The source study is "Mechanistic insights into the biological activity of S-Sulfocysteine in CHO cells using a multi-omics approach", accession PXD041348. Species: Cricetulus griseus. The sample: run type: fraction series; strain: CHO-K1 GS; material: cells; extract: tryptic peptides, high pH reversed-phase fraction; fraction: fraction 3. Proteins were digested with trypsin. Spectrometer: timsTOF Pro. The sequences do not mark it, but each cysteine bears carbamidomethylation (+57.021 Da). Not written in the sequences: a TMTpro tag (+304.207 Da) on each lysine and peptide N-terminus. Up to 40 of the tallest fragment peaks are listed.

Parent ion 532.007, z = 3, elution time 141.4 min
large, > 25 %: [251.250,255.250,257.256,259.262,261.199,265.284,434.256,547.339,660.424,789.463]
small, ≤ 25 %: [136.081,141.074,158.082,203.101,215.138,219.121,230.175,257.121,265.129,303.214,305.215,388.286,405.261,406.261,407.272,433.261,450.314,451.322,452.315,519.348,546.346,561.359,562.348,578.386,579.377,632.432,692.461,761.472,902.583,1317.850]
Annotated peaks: [(451.322, "y1"), (579.377, "y2"), (692.461, "y3"), (434.256, "b1"), (547.339, "b2"), (660.424, "b3"), (789.463, "b4"), (562.348, "y2-NH3"), (406.261, "a1"), (519.348, "a2"), (632.432, "a3"), (761.472, "a4"), (305.215, "whole tag")]
Ranked matches: {"EIIELLQK": 0.99}
Monoisotopic mass: 1592.9998 Da
Backbone bonds with an ion: 7 of 7
Residues the ladder does not order: none